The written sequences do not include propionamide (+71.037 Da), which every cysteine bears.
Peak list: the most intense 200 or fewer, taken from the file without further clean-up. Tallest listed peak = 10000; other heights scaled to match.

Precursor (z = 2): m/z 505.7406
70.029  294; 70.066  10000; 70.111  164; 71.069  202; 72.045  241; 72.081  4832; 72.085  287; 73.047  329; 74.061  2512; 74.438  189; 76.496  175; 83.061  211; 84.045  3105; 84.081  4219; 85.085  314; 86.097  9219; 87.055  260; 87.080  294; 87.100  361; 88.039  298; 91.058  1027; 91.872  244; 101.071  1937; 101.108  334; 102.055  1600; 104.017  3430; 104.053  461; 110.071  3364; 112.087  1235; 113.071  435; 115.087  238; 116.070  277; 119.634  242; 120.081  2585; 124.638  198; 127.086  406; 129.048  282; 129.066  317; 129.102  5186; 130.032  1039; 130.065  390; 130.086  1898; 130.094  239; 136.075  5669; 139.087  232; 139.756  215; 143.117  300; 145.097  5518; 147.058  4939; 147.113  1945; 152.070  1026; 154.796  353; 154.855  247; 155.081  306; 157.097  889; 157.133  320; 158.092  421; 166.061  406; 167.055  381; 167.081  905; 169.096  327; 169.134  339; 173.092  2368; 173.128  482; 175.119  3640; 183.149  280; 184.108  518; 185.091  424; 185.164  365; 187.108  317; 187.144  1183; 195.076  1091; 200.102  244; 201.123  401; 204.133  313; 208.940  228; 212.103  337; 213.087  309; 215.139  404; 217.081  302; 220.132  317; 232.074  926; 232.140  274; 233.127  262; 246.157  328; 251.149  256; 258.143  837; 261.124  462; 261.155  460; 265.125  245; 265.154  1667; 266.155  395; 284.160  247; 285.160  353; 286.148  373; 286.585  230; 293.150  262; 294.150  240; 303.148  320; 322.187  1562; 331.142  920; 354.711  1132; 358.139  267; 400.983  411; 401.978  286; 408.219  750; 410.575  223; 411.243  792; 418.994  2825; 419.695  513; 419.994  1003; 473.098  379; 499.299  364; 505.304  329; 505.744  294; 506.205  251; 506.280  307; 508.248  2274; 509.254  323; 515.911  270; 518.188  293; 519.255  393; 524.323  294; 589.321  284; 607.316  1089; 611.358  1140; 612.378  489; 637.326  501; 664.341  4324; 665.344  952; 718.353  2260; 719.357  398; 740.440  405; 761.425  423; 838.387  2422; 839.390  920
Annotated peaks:
imm. V	72.08
a1	74.06
imm. E-H2O	84.05
imm. E	102.06
imm. R-NH3	112.09
imm. F	120.08
a2	145.10
b2-H2O	155.08
y1-NH3	158.09
b2	173.09
y1	175.12
y2	322.19
int(CGV)	331.14
y7++	419.70
y4	508.25
y4 isotope	509.25
y5	607.32
y6	664.34
y6 isotope	665.34
y7	838.39
y7 isotope	839.39
Suggested sequence: TACGVGEFR
Estimated confidence: confident
Alternatives: nothing close
Backbone bonds with an ion: 6 of 8; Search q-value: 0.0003; From protein: Prolow-density lipoprotein receptor-related protein 1 (LRP1, Q07954); Protein positions: 2603-2611; Species: Homo sapiens; Measured neutral mass: 1009.467 Da

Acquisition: The biological material was derived from Homo sapiens. Sample details: material: brain tissue, Brodmann area 39; extract: sarkosyl-insoluble fraction; clinical group: progressive supranuclear palsy. Enzyme used for proteolysis: trypsin. Precursors were fragmented using HCD; instrument: Q Exactive HF.